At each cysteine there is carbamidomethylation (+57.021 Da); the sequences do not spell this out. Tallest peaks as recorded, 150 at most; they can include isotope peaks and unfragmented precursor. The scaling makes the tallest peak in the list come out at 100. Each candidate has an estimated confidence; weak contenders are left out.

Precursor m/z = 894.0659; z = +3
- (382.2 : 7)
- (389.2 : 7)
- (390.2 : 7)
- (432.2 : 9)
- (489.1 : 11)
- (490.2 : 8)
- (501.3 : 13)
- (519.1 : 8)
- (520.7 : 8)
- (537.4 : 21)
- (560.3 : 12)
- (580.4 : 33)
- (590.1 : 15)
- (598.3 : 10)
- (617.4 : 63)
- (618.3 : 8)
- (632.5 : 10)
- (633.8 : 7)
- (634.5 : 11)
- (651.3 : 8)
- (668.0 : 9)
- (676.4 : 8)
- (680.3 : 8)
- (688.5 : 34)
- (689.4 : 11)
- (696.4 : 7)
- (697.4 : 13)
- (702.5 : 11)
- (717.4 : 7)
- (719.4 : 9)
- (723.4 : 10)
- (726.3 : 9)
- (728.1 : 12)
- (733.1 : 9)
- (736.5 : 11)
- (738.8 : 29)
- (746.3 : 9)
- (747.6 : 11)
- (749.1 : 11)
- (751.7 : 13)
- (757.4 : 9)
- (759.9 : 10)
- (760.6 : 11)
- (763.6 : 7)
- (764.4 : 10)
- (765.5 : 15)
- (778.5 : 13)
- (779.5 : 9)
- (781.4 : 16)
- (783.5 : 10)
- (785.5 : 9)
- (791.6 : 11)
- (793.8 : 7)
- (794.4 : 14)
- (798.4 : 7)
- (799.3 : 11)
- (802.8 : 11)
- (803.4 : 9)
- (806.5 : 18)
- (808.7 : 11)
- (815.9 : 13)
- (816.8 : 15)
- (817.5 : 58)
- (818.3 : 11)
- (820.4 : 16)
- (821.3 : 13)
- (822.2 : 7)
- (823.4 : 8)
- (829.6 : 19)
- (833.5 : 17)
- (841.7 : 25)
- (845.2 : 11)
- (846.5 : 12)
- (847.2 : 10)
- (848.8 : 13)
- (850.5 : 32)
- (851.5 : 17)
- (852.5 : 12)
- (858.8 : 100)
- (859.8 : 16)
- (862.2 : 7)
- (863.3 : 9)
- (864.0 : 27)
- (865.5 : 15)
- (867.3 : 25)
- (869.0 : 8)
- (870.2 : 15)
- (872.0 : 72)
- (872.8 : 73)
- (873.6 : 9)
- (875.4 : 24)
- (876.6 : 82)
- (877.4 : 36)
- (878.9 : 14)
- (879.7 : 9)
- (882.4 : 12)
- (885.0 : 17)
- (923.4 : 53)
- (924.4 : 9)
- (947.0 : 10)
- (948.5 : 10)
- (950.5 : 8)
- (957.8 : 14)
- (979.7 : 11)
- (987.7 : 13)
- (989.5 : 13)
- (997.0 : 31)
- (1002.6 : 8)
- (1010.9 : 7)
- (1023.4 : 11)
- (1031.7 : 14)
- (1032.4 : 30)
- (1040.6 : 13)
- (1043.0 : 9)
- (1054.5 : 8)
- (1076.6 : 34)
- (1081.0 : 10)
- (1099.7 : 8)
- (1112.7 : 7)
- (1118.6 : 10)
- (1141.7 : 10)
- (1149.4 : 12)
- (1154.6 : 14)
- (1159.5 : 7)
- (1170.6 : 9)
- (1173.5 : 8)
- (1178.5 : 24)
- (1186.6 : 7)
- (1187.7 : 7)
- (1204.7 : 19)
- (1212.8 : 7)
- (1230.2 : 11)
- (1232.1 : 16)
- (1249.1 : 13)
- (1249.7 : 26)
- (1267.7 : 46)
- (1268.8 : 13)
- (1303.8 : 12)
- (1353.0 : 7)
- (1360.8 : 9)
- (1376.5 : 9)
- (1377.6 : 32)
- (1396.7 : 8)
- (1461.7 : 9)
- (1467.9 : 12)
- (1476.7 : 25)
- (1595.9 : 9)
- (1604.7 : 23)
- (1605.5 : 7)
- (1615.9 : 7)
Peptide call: not identified

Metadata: The sample was taken from Bacillus subtilis subsp. subtilis str. 168. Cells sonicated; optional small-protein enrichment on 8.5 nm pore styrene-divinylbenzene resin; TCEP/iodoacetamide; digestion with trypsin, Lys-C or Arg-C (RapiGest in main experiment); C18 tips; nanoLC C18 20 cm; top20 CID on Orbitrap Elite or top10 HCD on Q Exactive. Recorded for this sample: strain: 168 trp+; material: cells; extract: Lys-C digest; method: LTQ Orbitrap Elite, CID. Enzyme used for proteolysis: trypsin. Ions fragmented via CID. Expect fragment mass errors of up to 0.5 m/z.